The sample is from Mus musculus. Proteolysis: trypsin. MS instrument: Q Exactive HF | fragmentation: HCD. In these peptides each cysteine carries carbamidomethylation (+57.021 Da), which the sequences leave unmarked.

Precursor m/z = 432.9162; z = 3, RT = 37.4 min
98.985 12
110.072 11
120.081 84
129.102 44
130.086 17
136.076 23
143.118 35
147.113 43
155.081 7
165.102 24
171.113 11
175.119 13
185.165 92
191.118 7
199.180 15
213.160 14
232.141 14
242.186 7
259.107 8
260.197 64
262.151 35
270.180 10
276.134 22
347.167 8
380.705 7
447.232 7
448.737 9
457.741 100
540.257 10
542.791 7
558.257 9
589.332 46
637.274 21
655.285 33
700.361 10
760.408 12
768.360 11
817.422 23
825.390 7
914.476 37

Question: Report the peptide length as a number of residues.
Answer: Number of residues: 12.

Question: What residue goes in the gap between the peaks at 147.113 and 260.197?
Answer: A difference of 113.084 is observed; it matches leucine or isoleucine (L/I), residue mass 113.084.

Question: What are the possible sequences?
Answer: VIGLPGPCKDIK (prob. 0.99)

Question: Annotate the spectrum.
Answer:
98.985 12 ?
110.072 11 ?
120.081 84 ?
129.102 44 y1-H2O
130.086 17 y1-NH3
136.076 23 ?
143.118 35 IG-CO internal
147.113 43 y1
155.081 7 PG internal
165.102 24 ?
171.113 11 IG internal
175.119 13 ?
185.165 92 a2
191.118 7 ?
199.180 15 ?
213.160 14 b2
232.141 14 ?
242.186 7 a3
259.107 8 ?
260.197 64 y2
262.151 35 ?
270.180 10 b3
276.134 22 ?
347.167 8 ?
380.705 7 y6++
447.232 7 ?
448.737 9 y8-H2O++
457.741 100 y8++
540.257 10 PGPCK internal
542.791 7 y10++
558.257 9 ?
589.332 46 ?
637.274 21 ?
655.285 33 PGPCKD internal
700.361 10 ?
760.408 12 y6
768.360 11 ?
817.422 23 y7
825.390 7 ?
914.476 37 y8

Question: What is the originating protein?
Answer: Titin (Ttn, A2ASS6), residues 16265 to 16276.

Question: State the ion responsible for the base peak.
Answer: m/z: 457.741 | Ion: y8++ | Description: the last 8 residues (PGPCKDIK), charge 2+

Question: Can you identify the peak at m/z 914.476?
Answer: m/z 914.476, ion y8, the last 8 residues (PGPCKDIK), charge 1+.